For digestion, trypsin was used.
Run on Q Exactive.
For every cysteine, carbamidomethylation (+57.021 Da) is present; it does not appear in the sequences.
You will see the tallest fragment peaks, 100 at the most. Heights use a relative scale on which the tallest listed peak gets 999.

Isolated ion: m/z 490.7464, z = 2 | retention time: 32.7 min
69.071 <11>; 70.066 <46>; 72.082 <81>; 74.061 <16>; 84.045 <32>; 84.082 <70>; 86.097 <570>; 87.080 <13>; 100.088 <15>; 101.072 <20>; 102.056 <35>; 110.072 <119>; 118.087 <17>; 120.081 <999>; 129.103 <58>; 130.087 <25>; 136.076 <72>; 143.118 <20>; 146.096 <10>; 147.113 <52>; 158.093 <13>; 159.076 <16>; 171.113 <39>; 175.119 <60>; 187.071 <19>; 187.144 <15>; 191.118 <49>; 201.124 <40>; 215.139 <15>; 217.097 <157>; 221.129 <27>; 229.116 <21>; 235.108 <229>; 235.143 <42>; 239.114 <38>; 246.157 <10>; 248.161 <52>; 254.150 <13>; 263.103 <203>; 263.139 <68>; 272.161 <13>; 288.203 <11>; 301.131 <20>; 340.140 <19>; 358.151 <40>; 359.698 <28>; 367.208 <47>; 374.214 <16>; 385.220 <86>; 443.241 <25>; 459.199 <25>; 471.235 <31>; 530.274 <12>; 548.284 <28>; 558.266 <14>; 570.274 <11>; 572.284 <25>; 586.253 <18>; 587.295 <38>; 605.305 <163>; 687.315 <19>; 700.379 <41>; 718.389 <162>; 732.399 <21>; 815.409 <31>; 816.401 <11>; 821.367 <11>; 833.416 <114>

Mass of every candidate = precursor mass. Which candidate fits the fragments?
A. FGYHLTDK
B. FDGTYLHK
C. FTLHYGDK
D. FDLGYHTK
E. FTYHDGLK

Candidate D, FDLGYHTK.

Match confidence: high
Marked peaks:
74.06 → immonium T
84.08 → immonium K-NH3
86.10 → immonium L/I
110.07 → immonium H
120.08 → immonium F
129.10 → y1-H2O
130.09 → y1-NH3
136.08 → immonium Y
143.12 → int LG-CO
147.11 → y1
171.11 → int LG
201.12 → int DL-CO
229.12 → int DL
235.11 → a2
239.11 → int HT
248.16 → y2
263.10 → b2
301.13 → int YH
358.15 → int GYH
359.70 → y6^2
367.21 → y3-H2O
385.22 → y3
459.20 → int GYHT
471.24 → int LGYH
530.27 → y4-H2O
548.28 → y4
587.30 → y5-H2O
605.31 → y5
700.38 → y6-H2O
718.39 → y6
815.41 → y7-H2O
833.42 → y7